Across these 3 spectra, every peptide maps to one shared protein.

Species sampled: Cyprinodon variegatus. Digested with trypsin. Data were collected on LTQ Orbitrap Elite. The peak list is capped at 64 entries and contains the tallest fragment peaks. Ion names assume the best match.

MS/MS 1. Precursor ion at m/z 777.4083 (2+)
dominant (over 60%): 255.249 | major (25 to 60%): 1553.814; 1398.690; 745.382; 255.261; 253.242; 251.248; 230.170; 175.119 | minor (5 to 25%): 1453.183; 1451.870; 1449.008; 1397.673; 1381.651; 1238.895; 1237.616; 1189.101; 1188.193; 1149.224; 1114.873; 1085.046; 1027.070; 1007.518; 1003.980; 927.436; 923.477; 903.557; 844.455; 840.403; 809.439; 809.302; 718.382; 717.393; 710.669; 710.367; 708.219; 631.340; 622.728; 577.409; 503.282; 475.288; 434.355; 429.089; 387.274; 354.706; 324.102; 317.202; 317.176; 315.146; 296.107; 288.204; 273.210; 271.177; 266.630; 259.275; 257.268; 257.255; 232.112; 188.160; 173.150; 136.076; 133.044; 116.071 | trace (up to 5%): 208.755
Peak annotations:
C(cam) immonium	133.044
Y immonium	136.076
y1	175.119
tag ion	230.170
y2-NH3	271.177
y2	288.204
b1	317.202
y3	387.274
a2	475.288
b2	503.282
b3	631.340
y5	710.367
a4	717.393
b4	745.382
y6	809.439
b5	844.455
y7	923.477
b6	1007.518
y9	1237.616
prec	1553.814
Rank 1: [TMT6plex]-SWQNVYC[Carbamidomethyl]VLR (confidence 99%)

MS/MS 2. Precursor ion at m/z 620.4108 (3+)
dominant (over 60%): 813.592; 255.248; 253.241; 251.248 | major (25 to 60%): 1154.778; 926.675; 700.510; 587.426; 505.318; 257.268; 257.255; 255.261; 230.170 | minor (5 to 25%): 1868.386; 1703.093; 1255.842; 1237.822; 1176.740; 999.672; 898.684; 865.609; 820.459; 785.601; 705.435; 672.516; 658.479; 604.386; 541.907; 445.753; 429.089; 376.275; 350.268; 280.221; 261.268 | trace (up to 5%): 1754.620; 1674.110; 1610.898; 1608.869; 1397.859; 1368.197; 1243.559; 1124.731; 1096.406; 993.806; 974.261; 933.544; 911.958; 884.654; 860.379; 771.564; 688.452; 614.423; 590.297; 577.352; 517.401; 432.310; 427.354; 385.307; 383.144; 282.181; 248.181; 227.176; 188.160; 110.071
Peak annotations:
tag ion	230.170
y1	376.275
y2	505.318
b1	587.426
y3	604.386
a2	672.516
b2	700.510
y4	705.435
a3	785.601
b3	813.592
y5	820.459
a4	898.684
b4	926.675
y6	933.544
b6	1154.778
b7-H2O	1237.822
b7	1255.842
Rank 1: [TMT6plex]-K[TMT6plex]LLLLDTVEK[TMT6plex] (confidence 99%)

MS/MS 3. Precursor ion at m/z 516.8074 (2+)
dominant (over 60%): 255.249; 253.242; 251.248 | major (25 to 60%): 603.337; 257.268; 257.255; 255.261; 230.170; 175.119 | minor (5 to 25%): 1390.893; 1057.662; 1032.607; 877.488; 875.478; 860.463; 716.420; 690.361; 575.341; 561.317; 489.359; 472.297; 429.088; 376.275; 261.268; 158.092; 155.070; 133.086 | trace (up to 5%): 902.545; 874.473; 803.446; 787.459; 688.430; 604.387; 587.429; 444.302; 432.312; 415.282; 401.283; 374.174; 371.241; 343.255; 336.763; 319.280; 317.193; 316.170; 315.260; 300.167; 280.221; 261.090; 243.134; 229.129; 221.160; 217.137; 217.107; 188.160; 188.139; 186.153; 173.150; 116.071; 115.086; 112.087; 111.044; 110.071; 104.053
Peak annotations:
M immonium	104.053
R-NH3 immonium	112.087
y1-NH3	158.092
y1	175.119
y2-NH3	229.129
tag ion	230.170
y3-NH3	300.167
a1	315.260
y3	317.193
b1	343.255
a2	444.302
b2	472.297
y5	561.317
a3	575.341
b3	603.337
a4	688.430
y6	690.361
b4	716.420
b5	787.459
prec	1032.607
Rank 1: [TMT6plex]-LEMLAAR (confidence 99%)

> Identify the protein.
Spectrin beta chain (A0A3Q2GIH4).